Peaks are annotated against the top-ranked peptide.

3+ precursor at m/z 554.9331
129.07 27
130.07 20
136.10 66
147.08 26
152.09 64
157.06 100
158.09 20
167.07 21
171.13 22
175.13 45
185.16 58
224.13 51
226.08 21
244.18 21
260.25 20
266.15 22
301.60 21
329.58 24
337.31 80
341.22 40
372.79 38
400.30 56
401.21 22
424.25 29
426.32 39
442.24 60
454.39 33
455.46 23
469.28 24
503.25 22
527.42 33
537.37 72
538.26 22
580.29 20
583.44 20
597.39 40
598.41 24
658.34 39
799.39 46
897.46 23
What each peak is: 175.13 [y_1 +R], 152.09 [y_2(2+) +Q], 400.30 [y_3 +P], 897.46 [y_7], 185.16 [b_2 +AL], 469.28 [y_4-98], 597.39 [y_5-98], 167.07 [b_2-18], 583.44 [b_12-98(2+)], 157.06 [a_2 or y_1-18]
Plausible peptides:
1) ALPSVGLQSDQS[Phospho]PQR: 0.95
Molecular formula: C66H112N21O27P | Theoretical neutral mass: 1661.7774 Da | Intensity explained: 31% | Bond coverage: 5 of 14 | Protein: Anion exchange protein 3 (Slc4a3, P16283) | Taxon: Mus musculus | Precursor neutral mass: 1661.777 Da | Order taken from the database: A1-L2, P3-Q8, S9-S12

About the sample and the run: The biological material was derived from Mus musculus. Which instrument? Orbitrap Fusion Lumos. Low-resolution MS/MS; allow 0.5 m/z on fragment masses.